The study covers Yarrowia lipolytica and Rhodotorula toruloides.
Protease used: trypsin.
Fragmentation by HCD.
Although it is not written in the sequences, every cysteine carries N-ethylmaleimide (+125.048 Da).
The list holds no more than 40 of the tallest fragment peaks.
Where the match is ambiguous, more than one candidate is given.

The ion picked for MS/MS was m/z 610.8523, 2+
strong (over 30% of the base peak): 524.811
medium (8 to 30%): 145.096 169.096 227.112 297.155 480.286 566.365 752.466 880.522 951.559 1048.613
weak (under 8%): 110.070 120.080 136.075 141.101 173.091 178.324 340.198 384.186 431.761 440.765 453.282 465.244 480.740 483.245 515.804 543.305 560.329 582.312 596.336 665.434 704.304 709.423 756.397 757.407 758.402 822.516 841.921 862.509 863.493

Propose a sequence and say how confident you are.
TAPAQSVILLHA, probability 0.99

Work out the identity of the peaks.
mz,ion
110.07,imm H
141.10,int(AP-CO)
145.10,a2
169.10,int(AP)
173.09,b2
227.11,y2
297.16,int(PAQ)
340.20,y3
384.19,int(PAQS)
431.76,y8-H2O²⁺
440.77,y8²⁺
453.28,y4
515.80,y10-H2O²⁺
524.81,y10²⁺
560.33,y11²⁺
566.37,y5
596.34,int(PAQSVI)
665.43,y6
752.47,y7
862.51,y8-H2O
863.49,b9-H2O
880.52,y8
951.56,y9
1048.61,y10

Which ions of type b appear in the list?
b2.

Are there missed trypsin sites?
Missed sites: 0.